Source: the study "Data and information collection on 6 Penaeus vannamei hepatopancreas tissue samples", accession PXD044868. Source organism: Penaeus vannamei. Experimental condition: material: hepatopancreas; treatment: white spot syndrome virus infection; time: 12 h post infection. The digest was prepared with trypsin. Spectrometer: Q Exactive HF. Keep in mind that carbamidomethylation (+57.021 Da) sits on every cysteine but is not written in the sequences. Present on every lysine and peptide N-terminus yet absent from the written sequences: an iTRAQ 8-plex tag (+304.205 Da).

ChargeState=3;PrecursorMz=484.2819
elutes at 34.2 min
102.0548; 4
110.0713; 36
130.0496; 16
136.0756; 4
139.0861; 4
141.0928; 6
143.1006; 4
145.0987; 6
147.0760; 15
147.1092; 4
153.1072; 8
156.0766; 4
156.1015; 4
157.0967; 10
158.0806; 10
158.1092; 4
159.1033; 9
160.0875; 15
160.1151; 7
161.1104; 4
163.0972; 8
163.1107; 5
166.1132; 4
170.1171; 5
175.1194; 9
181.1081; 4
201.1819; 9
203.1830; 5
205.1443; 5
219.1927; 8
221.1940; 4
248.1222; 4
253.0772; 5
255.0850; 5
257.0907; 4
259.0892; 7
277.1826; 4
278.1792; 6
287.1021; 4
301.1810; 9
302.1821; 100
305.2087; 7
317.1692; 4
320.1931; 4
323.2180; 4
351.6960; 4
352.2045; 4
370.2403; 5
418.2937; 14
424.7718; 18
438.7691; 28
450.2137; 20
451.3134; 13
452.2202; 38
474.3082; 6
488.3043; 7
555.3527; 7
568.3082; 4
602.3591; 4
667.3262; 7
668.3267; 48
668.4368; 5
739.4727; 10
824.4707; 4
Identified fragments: y1 +Q at 147.08, y2 +T at 248.12, b1 +I at 418.29, b2 +H at 555.35, b2++ at 278.18, b3 +I at 668.44, b4 +A at 739.47, b4++ at 370.24, b5++ +H at 438.77, b6++ +V at 488.30, b8++ +ID at 602.36, y1-NH3 at 130.05, imm(H) at 110.07, tag ion at 305.21
First choice: IHIAHVIDTQ
Est. probability: 99%
Mods: only the fixed ones
Error: -0.5 ppm
Explained intensity: 25%
Cleavages seen: 8 of 9
Protein: Golgi apparatus protein 1 (C7M84_014284, A0A423STU4)
Residues whose order the peaks leave open: I7-D8